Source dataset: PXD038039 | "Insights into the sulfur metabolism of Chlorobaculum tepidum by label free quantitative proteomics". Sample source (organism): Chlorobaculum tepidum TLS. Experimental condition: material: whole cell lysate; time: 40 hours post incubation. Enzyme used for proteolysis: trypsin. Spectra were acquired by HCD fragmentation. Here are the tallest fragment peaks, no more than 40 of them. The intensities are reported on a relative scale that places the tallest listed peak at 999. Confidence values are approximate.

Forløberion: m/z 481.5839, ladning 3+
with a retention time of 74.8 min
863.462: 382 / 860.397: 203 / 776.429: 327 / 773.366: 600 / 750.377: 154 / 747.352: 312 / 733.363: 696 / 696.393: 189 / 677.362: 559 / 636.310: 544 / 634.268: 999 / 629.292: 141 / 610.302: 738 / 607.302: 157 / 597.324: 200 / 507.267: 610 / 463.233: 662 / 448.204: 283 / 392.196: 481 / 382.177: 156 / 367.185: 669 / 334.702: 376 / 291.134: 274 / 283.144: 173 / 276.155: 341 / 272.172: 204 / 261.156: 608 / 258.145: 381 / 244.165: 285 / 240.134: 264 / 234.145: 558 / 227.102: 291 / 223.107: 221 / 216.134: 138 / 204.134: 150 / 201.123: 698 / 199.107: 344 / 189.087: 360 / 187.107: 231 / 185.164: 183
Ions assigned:
m/z 276.155: y2
m/z 448.204: y4
m/z 634.268: y6
m/z 747.352: y7
m/z 227.102: b2
m/z 597.324: b5
m/z 696.393: b6
m/z 258.145: y2-H2O
m/z 199.107: a2
Candidate: PEKLEVLGEGDEK
Match confidence: near certain
Could also be: none
Modified residues: none
Error: -0.1 ppm
Backbone bonds with an ion: 6 of 12
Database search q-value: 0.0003
Source protein: Hemagglutinin-related protein (CT0068, Q8KGA0)
Location: 56-68
Protein's organism: Chlorobaculum tepidum
Precursor neutral mass: 1441.730 Da